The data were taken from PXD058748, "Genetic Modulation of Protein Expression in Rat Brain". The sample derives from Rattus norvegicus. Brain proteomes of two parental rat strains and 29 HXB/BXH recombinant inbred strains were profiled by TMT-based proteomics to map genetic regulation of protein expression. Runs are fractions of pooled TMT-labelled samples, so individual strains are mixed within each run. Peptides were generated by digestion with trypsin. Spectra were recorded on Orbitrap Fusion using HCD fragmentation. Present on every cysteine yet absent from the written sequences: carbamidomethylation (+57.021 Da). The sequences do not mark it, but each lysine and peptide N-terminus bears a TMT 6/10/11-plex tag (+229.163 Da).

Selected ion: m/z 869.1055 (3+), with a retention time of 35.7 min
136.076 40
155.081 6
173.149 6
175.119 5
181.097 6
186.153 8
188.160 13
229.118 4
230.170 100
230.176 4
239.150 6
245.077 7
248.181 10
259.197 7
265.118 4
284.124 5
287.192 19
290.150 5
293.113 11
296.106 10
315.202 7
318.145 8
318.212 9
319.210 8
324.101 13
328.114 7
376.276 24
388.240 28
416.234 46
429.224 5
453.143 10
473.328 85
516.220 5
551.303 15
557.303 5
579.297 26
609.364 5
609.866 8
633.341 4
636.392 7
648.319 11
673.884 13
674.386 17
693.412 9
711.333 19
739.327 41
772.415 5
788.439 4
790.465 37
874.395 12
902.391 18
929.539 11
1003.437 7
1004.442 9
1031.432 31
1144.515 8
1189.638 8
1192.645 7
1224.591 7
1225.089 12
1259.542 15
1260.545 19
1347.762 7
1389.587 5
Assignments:
* 376.276 = y1 +K
* 473.328 = y2 +P
* 636.392 = y3 +Y
* 693.412 = y4 +G
* 790.465 = y5 +P
* 609.364 = y9++
* 673.884 = y10++ +E
* 287.192 = b1 +G
* 416.234 = b2 +E
* 579.297 = b3 +Y
* 739.327 = b4 +C
* 902.391 = b5 +Y
* 1031.432 = b6 +E
* 1144.515 = b7 +L
* 1259.542 = b8 +D
* 929.539 = y6-NH3
* 259.197 = a1
* 388.240 = a2
* 551.303 = a3
* 711.333 = a4
* 874.395 = a5
* 1003.437 = a6
* 155.081 = internal PG
* 229.118 = internal LD
* 245.077 = internal DE
* 265.118 = internal EY-CO
* 293.113 = internal EY
* 296.106 = internal YC-CO
* 318.145 = internal PGY
* 324.101 = internal YC
* 453.143 = internal EYC
* 136.076 = Y immonium
* 230.170 = whole tag
* 674.386 = y10++ M+1
* 1260.545 = b8 M+1
Best candidate: GEYCYELDETAVRPGYPK (confident)
Elemental formula: C111[13C]8H179N25[15N]2O36S | Calculated monoisotopic mass: 2604.2936 Da | Protein: Aa1018 (Vtn, Q7TQ11) | Location: 184-201 | Organism: Rattus norvegicus | Observed mass: 2604.295 Da